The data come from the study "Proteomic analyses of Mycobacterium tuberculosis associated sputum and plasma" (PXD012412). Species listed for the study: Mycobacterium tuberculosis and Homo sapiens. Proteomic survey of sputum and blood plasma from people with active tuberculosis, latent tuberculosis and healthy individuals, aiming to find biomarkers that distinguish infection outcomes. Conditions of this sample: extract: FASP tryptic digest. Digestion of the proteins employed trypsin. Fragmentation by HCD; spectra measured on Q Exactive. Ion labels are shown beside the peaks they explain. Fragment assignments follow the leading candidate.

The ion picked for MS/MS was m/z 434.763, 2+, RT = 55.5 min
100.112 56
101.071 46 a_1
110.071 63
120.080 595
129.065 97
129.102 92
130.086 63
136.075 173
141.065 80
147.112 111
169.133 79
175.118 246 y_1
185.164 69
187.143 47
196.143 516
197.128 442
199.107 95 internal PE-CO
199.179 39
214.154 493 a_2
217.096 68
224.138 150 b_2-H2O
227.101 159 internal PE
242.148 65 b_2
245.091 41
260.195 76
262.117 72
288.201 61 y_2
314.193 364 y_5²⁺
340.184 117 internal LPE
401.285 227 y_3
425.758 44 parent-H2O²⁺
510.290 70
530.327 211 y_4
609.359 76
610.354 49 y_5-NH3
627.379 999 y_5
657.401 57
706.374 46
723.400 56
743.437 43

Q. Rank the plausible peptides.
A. QLPELIR - 98%

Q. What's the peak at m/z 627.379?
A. It is y_5 at m/z 627.379: the last 5 residues (PELIR), charge 1+.

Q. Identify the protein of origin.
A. Thymidine phosphorylase (TYMP, P19971, Homo sapiens), residues 35 to 41; it is shared, with other genes numbering 1.